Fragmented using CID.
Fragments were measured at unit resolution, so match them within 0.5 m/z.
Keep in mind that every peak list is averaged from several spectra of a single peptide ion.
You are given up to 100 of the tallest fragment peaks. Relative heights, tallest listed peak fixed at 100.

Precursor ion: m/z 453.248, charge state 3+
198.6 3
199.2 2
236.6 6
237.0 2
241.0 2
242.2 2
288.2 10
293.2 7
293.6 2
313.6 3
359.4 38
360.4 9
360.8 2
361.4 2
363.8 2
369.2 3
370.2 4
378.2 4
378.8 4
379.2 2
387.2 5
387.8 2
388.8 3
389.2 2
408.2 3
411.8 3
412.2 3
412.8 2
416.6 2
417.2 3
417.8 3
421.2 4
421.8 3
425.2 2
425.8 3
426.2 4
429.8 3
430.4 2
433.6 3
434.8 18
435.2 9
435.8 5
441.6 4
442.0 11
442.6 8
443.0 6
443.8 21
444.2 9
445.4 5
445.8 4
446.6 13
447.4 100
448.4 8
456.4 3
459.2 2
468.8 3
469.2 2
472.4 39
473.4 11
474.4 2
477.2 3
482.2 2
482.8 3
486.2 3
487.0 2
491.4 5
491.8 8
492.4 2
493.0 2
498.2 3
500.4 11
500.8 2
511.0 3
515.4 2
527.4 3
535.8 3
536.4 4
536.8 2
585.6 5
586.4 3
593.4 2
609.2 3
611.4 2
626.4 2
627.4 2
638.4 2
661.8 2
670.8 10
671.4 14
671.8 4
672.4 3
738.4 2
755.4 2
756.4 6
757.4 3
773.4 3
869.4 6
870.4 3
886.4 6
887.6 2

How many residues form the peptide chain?
It contains 11 residues.

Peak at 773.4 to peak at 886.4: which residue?
Spacing 113.0 -> leucine or isoleucine (L/I), residue mass 113.1.

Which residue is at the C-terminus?
R (arginine).

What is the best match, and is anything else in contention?
[+42.0106]-ECHLFTLIALR, firm, 99%

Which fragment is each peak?
288.2 [y(2)], 359.4 [y(3)], 360.4 [y(3) 13C], 412.2 [b(3)], 434.8 [b(7)-H2O++], 443.8 [b(7)++], 447.4 [parent-H2O+++], 472.4 [y(4)], 473.4 [y(4) 13C], 500.4 [b(8)++], 773.4 [b(6)], 886.4 [b(7)], 887.6 [b(7) 13C]

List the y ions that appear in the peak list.
y2, y3 and y4.